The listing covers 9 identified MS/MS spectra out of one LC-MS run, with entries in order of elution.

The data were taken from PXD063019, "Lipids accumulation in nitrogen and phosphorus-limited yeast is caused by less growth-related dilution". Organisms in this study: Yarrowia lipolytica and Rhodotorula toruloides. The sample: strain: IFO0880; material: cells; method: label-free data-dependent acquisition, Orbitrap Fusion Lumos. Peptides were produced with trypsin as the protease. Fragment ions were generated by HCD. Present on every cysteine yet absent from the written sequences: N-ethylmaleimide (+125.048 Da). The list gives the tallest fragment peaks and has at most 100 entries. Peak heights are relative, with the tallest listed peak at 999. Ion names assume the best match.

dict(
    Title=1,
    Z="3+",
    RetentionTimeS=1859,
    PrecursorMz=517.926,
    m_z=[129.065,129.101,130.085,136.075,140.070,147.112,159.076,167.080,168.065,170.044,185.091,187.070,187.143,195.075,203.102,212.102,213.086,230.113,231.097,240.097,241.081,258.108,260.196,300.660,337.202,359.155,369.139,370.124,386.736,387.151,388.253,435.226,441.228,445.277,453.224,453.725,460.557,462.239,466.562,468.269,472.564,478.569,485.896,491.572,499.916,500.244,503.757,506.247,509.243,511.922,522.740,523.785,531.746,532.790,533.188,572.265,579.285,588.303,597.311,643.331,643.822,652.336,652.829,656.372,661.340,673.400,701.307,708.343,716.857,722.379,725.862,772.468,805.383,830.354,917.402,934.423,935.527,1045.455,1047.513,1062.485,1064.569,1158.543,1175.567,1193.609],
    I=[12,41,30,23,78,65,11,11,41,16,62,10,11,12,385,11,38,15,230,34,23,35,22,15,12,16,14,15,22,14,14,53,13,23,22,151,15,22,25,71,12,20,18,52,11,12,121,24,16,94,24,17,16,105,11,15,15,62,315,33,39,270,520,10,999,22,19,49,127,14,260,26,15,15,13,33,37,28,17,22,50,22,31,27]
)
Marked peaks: y10^2 = 661.340, y10-NH3^2 = 652.829, a2 = 203.102, y9^2 = 597.311, y10-H2O^2 = 652.336, y11^2 = 725.862, b2 = 231.097, y11-H2O^2 = 716.857, y8^2 = 532.790, precursor-H2O^3 = 511.922, y7^2 = 468.269, y1 = 147.112, y9-H2O^2 = 588.303, y8 = 1064.569, y1-H2O = 129.101, b2-H2O = 213.086, y7 = 935.527, EQ internal = 258.108, EQ-H2O internal = 240.097, y1-NH3 = 130.085, y9 = 1193.609, y6 = 772.468, Imm-Y = 136.075, y2 = 260.196, y5 = 673.400, y6^2 = 386.736, y8-H2O^2 = 523.785, b3 = 359.155, EQ-CO internal = 230.113, EQE-H2O internal = 369.139, EQE internal = 387.151, y3 = 388.253, y10^3 = 441.228, y5^2 = 337.202, y5-NH3 = 656.372
Hits:
* TEQEEYVREQIK, 0.99
Mods: none; Chemical formula: C66H106N18O25; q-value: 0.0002; Neutral mass: 1550.756 Da

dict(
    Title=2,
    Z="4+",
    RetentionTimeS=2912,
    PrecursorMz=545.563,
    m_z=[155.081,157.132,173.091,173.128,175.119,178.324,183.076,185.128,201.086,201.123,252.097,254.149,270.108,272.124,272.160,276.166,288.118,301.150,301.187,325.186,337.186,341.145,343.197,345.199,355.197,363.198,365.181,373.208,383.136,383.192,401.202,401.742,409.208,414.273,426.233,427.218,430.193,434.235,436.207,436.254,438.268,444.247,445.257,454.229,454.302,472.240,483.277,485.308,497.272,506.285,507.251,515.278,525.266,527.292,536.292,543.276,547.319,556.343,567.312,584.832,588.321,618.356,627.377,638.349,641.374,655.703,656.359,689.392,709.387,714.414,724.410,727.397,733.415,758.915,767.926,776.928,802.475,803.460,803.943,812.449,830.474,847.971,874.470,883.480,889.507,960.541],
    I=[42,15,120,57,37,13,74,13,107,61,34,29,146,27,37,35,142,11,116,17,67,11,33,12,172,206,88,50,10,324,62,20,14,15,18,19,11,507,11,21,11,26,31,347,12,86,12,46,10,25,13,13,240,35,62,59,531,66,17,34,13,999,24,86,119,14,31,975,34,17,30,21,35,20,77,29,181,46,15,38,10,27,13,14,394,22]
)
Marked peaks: y20^3 = 689.392, y12-NH3^2 = 547.319, b11^2 = 641.374, y3 = 301.187, b14-H2O^2 = 767.926, y6 = 556.343, y5 = 485.308, b15^2 = 812.449, b13^2 = 733.415, b10^2 = 584.832, b13-H2O^2 = 724.410, b14^2 = 776.928, b16^2 = 847.971, PSS internal = 272.124, y11^2 = 506.285, y7 = 627.377, y8 = 714.414, y4 = 414.273, b15-NH3^2 = 803.943, y19^3 = 655.703, b17^2 = 883.480, b17-H2O^2 = 874.470, b5 = 588.321, SAAA internal = 301.150
Hits:
* ITHHVLDRPVLPSSAAALPGK, 0.99
Mods: none; Chemical formula: C98H163N29O27; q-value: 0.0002; Neutral mass: 2178.223 Da

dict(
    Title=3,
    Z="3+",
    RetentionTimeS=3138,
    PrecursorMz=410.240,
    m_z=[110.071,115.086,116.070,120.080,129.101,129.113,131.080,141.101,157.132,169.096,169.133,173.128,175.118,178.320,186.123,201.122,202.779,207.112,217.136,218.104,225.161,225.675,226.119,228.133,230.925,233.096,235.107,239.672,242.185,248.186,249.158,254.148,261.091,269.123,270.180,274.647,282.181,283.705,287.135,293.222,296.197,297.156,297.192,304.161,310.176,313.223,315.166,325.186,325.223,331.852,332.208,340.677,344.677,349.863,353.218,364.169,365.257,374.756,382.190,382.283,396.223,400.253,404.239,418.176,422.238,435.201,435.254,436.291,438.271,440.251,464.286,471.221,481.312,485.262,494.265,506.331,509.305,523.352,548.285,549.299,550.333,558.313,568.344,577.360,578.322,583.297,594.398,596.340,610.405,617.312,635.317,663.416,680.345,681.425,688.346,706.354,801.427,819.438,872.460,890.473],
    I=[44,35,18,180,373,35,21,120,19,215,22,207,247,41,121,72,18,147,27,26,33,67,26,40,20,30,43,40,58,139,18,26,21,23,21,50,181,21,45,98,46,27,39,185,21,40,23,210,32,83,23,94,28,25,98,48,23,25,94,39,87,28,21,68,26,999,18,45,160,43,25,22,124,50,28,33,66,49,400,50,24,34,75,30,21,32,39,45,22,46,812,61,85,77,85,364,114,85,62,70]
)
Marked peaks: y3 = 435.201, y5 = 635.317, y4 = 548.285, y6 = 706.354, y1 = 175.118, PA internal = 169.096, SL-CO internal = 173.128, y2 = 304.161, PAI internal = 282.181, PA-CO internal = 141.101, y7-H2O = 801.427, PAIA internal = 353.218, y6-H2O = 688.346, y7 = 819.438, b7 = 681.425, SL internal = 201.122, y8 = 890.473, y3-NH3 = 418.176, y8-H2O = 872.460, b7-H2O = 663.416, b2 = 242.185, y4^2 = 274.647, y9-H2O^2 = 485.262, y5-H2O = 617.312, y2-NH3 = 287.135, PAIAS internal = 440.251, KPA internal = 297.192, b6 = 594.398, Imm-R = 129.113, y10^2 = 558.313, b5-NH3 = 506.331, b2-NH3 = 225.161, ME-CO internal = 233.096, y9^2 = 494.265, y6-H2O^2 = 344.677, y3^2 = 218.104, precursor-H2O^3 = 404.239, ME internal = 261.091
Hits:
* IKPAIASLMER, 0.99
Mods: none; Chemical formula: C54H97N15O15S; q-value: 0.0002; Neutral mass: 1227.698 Da

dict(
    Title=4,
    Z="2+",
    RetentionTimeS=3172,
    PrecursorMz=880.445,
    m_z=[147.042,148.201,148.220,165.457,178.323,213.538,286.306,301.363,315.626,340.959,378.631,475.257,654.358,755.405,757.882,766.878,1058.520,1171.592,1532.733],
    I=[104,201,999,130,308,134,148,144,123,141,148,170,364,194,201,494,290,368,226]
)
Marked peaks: y14^2 = 766.878, y11 = 1171.592, y6 = 654.358, y10 = 1058.520, y14 = 1532.733, y14-H2O^2 = 757.882, y7 = 755.405, PTYL internal = 475.257
Hits:
* GAVPTYLTSDTPPTPSR, 0.90
Mods: none; Chemical formula: C77H122N20O27; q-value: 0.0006; Neutral mass: 1758.875 Da

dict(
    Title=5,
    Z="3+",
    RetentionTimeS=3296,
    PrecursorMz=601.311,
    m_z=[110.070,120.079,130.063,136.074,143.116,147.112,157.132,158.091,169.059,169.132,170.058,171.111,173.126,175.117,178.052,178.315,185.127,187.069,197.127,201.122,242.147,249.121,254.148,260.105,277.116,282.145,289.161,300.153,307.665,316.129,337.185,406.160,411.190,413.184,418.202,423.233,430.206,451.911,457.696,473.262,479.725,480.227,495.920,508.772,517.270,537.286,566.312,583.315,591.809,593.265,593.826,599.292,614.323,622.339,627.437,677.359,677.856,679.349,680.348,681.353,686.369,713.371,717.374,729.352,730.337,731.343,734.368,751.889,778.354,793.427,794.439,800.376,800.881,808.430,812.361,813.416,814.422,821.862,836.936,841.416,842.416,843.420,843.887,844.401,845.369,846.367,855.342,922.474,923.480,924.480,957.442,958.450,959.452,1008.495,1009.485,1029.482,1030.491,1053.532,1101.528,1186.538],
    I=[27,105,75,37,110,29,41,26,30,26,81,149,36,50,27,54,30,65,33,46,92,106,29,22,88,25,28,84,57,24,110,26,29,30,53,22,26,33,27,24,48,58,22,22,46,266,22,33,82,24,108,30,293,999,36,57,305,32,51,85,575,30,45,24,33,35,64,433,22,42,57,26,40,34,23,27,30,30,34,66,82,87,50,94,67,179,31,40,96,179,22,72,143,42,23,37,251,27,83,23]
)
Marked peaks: y12^2 = 622.339, y13^2 = 686.369, y14^2 = 751.889, y13-NH3^2 = 677.856, y10^2 = 537.286, GL internal = 171.111, GL-CO internal = 143.116, y11^2 = 593.826, LGA internal = 242.147, b3 = 300.153, b10 = 958.450, b2 = 187.069, y13-H2O^2 = 677.359, y1 = 175.117, y16^2 = 836.936, y15^2 = 808.430, b4-H2O = 413.184, b2-H2O = 169.059, b16^2 = 814.422, y1-NH3 = 158.091, GLMQ internal = 430.206, b3-H2O = 282.145, y8^2 = 473.262, b7 = 729.352, MQ internal = 260.105, y9^2 = 508.772
Hits:
* EGLMQGLGATEEVGVRR, 0.99
Mods: none; Chemical formula: C74H128N24O26S; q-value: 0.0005; Neutral mass: 1800.911 Da

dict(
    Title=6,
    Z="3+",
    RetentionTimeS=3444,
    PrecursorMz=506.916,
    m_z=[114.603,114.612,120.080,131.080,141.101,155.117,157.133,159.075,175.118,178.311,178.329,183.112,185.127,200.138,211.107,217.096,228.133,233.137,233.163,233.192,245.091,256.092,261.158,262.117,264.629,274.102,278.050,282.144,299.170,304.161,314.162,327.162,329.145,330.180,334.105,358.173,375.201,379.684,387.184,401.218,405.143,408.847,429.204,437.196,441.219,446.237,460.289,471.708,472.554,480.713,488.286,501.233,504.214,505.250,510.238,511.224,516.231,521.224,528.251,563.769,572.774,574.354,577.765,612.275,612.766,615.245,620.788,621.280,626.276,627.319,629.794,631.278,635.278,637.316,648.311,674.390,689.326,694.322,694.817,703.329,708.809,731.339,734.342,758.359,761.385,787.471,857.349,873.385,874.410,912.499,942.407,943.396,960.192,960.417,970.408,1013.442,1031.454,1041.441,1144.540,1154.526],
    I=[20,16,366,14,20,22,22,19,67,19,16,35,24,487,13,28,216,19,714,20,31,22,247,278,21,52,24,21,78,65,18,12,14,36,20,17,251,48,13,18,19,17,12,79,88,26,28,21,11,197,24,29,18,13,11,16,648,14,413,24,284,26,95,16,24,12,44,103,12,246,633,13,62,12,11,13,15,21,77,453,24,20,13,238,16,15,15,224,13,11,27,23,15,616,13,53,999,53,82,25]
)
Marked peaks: y9 = 1031.454, a2 = 233.163, y9^2 = 516.231, y11^2 = 629.794, y8 = 960.417, NI-CO internal = 200.138, y12^2 = 703.329, y4 = 528.251, Imm-F = 120.080, y10^2 = 572.774, FN internal = 262.117, b3 = 375.201, b2 = 261.158, y5 = 627.319, y6 = 758.359, y7 = 873.385, NI internal = 228.133, y8^2 = 480.713, y11-NH3^2 = 621.280, y3 = 441.219, y10 = 1144.540, y7^2 = 437.196, NIA internal = 299.170, y12-NH3^2 = 694.817, y1 = 175.118, y2 = 304.161, y9-H2O = 1013.442, ASD internal = 274.102, y6^2 = 379.684, y11-H2O^2 = 620.788, a4 = 460.289, y8-H2O = 942.407, FNIA internal = 446.237, b4 = 488.286, IA internal = 185.127, y10-H2O^2 = 563.769, y8-NH3 = 943.396, IA-CO internal = 157.133, ASD-H2O internal = 256.092, y4^2 = 264.629, y12-H2O^2 = 694.322, y8-H2O^2 = 471.708, SDM internal = 334.105, ASDM internal = 405.143, AS internal = 159.075, y5^2 = 314.162, b3-NH3 = 358.173, b7 = 761.385, y4-NH3 = 511.224, AS-CO internal = 131.080, IASD internal = 387.184, b8-H2O = 874.410, y4-H2O = 510.238
Hits:
* IFNIASDMVSHER, 0.99
Mods: none; Chemical formula: C65H103N19O21S; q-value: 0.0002; Neutral mass: 1517.726 Da

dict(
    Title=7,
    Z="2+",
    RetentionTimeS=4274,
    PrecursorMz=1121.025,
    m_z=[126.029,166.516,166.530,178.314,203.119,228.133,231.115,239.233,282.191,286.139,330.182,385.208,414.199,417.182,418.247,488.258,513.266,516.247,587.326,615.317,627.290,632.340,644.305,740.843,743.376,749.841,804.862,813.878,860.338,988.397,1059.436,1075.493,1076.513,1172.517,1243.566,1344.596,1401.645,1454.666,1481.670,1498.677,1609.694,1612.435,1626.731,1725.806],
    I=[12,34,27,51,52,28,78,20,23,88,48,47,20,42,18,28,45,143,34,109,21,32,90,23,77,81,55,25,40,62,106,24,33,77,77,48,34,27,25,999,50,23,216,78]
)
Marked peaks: y12 = 1498.677, y13 = 1626.731, b5 = 516.247, b6 = 615.317, y7 = 1059.436, VGE internal = 286.139, y12^2 = 749.841, b2 = 231.115, y14 = 1725.806, y9 = 1243.566, b7 = 743.376, y8 = 1172.517, y6 = 988.397, y13-H2O^2 = 804.862, a2 = 203.119, y13-NH3 = 1609.694, b3 = 330.182, y10 = 1344.596, VVGE internal = 385.208, y5 = 860.338, a6 = 587.326, VQ internal = 228.133, y13^2 = 813.878, y12-H2O^2 = 740.843, GEVQ internal = 414.199
Hits:
* MVVGEVQPGTALAQTCCQR, 0.99
Mods: only the fixed ones; Chemical formula: C93H153N27O31S3; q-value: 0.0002; Neutral mass: 2240.035 Da

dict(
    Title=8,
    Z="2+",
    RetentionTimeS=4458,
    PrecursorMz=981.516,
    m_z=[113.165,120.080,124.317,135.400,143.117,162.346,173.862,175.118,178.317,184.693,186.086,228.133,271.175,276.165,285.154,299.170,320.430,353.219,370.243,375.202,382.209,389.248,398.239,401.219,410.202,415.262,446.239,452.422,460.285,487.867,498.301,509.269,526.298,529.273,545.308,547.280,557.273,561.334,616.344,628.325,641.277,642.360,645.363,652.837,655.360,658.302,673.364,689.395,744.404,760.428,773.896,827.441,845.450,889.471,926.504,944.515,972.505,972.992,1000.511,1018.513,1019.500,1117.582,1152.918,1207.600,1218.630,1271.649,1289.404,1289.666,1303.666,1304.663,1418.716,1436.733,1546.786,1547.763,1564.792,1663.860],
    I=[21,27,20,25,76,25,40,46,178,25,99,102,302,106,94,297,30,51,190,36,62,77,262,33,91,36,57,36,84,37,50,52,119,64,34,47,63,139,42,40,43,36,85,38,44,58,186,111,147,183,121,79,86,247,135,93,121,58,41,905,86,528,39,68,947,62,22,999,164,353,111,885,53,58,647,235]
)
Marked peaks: y12 = 1289.666, y11 = 1218.630, y9 = 1018.513, y13 = 1436.733, y14 = 1564.792, y10 = 1117.582, a4 = 271.175, b4 = 299.170, b5 = 398.239, y8 = 889.471, y15 = 1663.860, a5 = 370.243, b7 = 673.364, y7 = 760.428, b8 = 744.404, y5 = 561.334, b10-H2O = 926.504, y14-H2O^2 = 773.896, precursor-H2O^2 = 972.505, b6 = 526.298, y6 = 689.395, y13-H2O = 1418.716, y2 = 276.165, VQ internal = 228.133, b3 = 186.086, b10 = 944.515, b9 = 845.450, y4 = 460.285, b9-H2O = 827.441, y3 = 389.248, y12-H2O = 1271.649, y14-NH3 = 1547.763, VQFA internal = 446.239, y14-H2O = 1546.786, b6-NH3 = 509.269, a6 = 498.301, y1 = 175.118, b7-H2O = 655.360, y9-H2O = 1000.511, VQF internal = 375.202, Imm-F = 120.080
Hits:
* GAGIVQFATVEEAQTAITR, 0.99
Mods: none; Chemical formula: C85H140N24O29; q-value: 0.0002; Neutral mass: 1961.017 Da

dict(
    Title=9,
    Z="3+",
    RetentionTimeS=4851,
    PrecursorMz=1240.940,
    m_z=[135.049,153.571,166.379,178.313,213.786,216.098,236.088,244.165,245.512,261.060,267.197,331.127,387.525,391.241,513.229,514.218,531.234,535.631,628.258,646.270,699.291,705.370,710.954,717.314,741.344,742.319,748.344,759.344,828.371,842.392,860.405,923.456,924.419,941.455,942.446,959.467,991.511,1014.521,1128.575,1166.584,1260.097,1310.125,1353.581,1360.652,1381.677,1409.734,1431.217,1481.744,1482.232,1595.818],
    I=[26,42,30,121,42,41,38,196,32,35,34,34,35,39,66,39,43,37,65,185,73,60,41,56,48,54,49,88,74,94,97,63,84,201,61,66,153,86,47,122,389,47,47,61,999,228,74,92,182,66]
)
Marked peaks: y27^2 = 1381.677, y13 = 1409.734, b9-H2O = 941.455, y2 = 244.165, b6 = 646.270, y9 = 991.511, b8 = 860.405, b8-H2O = 842.392, y29^2 = 1481.744, b7 = 759.344, y19^2 = 1014.521, y28^2 = 1431.217, y15 = 1595.818, b9 = 959.467, b5-H2O = 513.229, b6-H2O = 628.258, b9-NH3 = 942.446, y13^2 = 705.370, b7-NH3 = 742.319, b7-H2O = 741.344, y10 = 1128.575, b5 = 531.234, b2 = 216.098, b5-NH3 = 514.218, b3 = 331.127
Hits:
* NTDSLDITVPSSSSTSTPSTFSVPLAHPATYLSDPK, 0.90
Mods: none; Chemical formula: C162H254N40O60; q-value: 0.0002; Neutral mass: 3719.798 Da